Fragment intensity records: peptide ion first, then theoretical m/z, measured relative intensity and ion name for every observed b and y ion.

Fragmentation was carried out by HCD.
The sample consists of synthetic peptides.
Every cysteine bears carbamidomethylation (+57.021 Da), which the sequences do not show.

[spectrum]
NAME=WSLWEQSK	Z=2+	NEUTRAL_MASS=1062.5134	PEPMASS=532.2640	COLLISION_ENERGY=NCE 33
peak  m/z  Rel. Int.  Ion
1  147.113  298  y1
2  234.145  298  y2
3  246.127  213  y4(2+)
4  274.119  383  b2
5  362.203  340  y3
6  387.203  85  b3
7  395.708  42  y6(2+)
8  491.246  553  y4
9  677.325  978  y5
10  790.409  872  y6
11  877.441  999  y7

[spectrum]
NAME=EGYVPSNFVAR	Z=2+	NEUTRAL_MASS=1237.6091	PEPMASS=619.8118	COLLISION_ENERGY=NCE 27
peak  m/z  Rel. Int.  Ion
1  175.119  10  y1
2  187.071  40  b2
3  350.135  320  b3
4  395.714  190  y7(2+)
5  445.248  30  y8(2+)
6  449.203  40  b4
7  606.336  10  y5
8  693.368  30  y6
9  790.421  999  y7
10  889.489  70  y8

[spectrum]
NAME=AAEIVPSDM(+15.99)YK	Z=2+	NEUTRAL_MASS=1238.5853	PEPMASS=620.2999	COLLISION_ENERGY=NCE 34
peak  m/z  Rel. Int.  Ion
1  143.081  470  b2
2  147.113  20  y1
3  272.124  889  b3
4  310.176  50  y2
5  378.665  100  y6(2+)
6  385.208  250  b4
7  457.212  80  y3
8  484.277  30  b5
9  572.238  60  y4
10  659.271  80  y5
11  756.323  999  y6
12  855.392  230  y7
13  968.476  60  y8